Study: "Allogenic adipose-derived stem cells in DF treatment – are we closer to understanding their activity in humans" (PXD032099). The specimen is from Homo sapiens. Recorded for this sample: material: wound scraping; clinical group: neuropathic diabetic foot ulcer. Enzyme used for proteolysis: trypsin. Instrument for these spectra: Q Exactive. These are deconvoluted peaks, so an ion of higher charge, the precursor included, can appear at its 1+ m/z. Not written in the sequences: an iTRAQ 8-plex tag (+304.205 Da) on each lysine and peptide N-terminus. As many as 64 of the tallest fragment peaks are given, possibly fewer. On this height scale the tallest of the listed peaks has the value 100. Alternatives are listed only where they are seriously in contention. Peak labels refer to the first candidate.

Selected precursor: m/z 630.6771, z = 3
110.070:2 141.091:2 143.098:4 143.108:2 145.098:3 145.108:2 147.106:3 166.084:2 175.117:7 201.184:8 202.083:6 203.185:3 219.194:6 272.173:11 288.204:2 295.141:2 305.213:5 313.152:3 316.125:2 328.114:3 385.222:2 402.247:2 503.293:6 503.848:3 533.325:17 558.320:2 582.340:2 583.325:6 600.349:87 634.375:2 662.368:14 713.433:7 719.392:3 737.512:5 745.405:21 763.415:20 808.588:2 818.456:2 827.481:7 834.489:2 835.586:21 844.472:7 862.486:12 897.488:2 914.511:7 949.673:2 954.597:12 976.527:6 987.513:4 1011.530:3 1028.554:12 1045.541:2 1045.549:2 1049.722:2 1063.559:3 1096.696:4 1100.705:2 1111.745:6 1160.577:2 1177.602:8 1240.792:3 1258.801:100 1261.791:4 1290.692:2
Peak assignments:
175.117,y1
202.083,internal NS
288.204,y2
295.141,internal PTN-H2O
305.213,tag ion
313.152,internal PTN
316.125,internal NSN
385.222,y3-NH3
402.247,y3
503.293,y4
533.325,b2
582.340,y5-H2O
583.325,y5-NH3
600.349,y5
634.375,a3
662.368,b3
713.433,y6
745.405,b4-H2O
763.415,b4
827.481,y7
834.489,a5
844.472,b5-H2O
862.486,b5
897.488,y8-NH3
914.511,y8
976.527,b6
1011.530,y9-NH3
1028.554,y9
1045.549,b7-H2O
1063.559,b7
1160.577,b8-NH3
1177.602,b8
1290.692,b9
Likeliest peptide: IDETVNSNIPTNLR
Probability: 0.99
PTMs: only the fixed ones
Monoisotopic mass: 1889.0161 Da
Precursor mass error: -3.5 ppm
Intensity explained: 56%
Cleavages seen: 12 of 13
Taxon: Homo sapiens
Precursor neutral mass: 1889.009 Da
Cleavage: one end was not made by the enzyme